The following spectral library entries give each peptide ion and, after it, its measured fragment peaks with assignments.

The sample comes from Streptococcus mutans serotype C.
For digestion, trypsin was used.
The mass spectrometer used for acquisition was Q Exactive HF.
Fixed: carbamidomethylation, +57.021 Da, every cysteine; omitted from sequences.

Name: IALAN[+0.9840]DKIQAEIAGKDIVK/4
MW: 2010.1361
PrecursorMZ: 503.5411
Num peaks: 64
147.112 48 y1
157.133 100 a2
159.092 20
169.097 6
173.128 12
175.119 17
185.128 69 b2
185.165 7
201.123 11
216.588 28
226.119 25
231.113 30
246.180 23 y2
259.107 13
276.166 7
278.153 13
299.062 30
303.656 16
322.187 13
359.265 6 y3
369.657 13
373.150 24
434.219 14
435.269 14
454.228 16
458.309 12
460.274 6
461.277 7
485.267 13 DKIQ internal
506.309 28
543.272 6
554.237 16
557.374 14
561.317 21
569.255 21
575.348 7
584.337 6
593.303 6
633.360 16 y18³⁺
641.363 23 b12²⁺
659.408 26 y6
671.339 6
676.404 18
692.366 19
693.356 7
712.363 12
730.453 36 y7
742.361 6
747.404 7
755.331 32
800.377 6
821.950 14 y15²⁺
823.459 14 b8-NH3
843.521 18 y8
857.478 21 y16²⁺
857.969 14
871.414 14
894.498 6
927.538 46
972.576 14 y9
984.498 12
1043.602 18 y10
1171.658 15 y11
1284.728 7 y12
P(correct): 85%
Other contenders: IALANDKIQ[+0.9840]AEIAGKDIVK (prob. 5%)